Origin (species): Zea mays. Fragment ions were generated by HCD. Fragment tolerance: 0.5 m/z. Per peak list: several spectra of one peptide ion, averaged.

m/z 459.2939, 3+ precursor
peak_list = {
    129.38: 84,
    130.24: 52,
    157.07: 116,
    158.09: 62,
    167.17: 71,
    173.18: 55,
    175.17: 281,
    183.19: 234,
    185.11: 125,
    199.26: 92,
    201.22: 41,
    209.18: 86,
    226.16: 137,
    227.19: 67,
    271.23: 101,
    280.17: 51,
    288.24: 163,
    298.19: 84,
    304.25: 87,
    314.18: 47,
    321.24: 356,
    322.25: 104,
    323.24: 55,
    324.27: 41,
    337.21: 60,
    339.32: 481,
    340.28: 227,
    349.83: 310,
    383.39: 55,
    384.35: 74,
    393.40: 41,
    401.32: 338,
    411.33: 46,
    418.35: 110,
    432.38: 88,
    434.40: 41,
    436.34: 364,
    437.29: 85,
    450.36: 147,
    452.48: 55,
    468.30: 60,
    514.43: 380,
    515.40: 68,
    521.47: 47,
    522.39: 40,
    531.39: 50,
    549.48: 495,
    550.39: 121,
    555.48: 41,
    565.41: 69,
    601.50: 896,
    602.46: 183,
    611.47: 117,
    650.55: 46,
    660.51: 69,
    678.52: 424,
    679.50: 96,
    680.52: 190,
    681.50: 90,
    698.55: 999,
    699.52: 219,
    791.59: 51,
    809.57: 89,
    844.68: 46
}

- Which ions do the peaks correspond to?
  698.55,y6
601.50,y5
549.48,b5
339.32,b3
678.52,b6
514.43,y4
436.34,b4
321.24,b3-H2O
401.32,y3
349.83,y6++
175.17,y1
699.52,y6 13C
680.52,y6-H2O
602.46,y5 13C
288.24,y2
226.16,b2
550.39,b5 13C
157.07,y1-H2O
418.35,b4-H2O
271.23,y2-NH3
679.50,b6 13C
681.50,y6-H2O 13C
809.57,y7-H2O
209.18,b2-NH3
437.29,b4 13C
384.35,y3-NH3
660.51,b6-H2O
515.40,y4 13C
383.39,y3-H2O
531.39,b5-H2O
521.47,a5
201.22,y3++

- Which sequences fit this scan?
  1. KPLPLEPSLLLR, 99%

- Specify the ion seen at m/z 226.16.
  The peak at m/z 226.16 comes from b2, that is, the first 2 residues (KP), charge 1+.

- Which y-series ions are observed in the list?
  y1, y2, y3, y4, y5 and y6.

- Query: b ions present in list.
  b2, b3, b4, b5 and b6.